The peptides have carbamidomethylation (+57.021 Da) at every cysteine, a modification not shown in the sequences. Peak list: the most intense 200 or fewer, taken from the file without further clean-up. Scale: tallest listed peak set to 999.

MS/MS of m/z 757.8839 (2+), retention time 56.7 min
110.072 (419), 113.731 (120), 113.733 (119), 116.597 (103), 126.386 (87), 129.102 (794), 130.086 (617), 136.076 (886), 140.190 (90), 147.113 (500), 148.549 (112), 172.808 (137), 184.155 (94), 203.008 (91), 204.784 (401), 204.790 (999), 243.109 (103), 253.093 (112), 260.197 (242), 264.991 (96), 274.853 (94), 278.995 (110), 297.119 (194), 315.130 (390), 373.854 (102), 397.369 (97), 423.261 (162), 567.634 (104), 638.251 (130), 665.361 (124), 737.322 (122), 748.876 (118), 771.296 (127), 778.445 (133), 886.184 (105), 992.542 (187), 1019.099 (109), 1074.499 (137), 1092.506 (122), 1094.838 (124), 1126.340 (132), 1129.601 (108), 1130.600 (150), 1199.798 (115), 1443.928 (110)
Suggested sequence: EGQAHDVINQYLK - secure, 99%
Mods: none
Molecular formula: C66H103N19O22
Theoretical neutral mass: 1513.7525 Da
Share of listed intensity explained: 60%
Peak annotations: 147.113 -> y1; 260.197 -> y2; 423.261 -> y3; 665.361 -> y5; 778.445 -> y6; 992.542 -> y8; 1129.601 -> y9; 315.130 -> b3; 638.251 -> b6; 737.322 -> b7; 1092.506 -> b10; 129.102 -> y1-H2O; 130.086 -> y1-NH3; 297.119 -> b3-H2O; 1074.499 -> b10-H2O; 748.876 -> prec-H2O^2; 243.109 -> NQ internal; 253.093 -> HD internal; 110.072 -> imm(H); 136.076 -> imm(Y); 1130.600 -> y9 isotope

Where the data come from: Digested with trypsin. The instrument in this experiment was Q Exactive.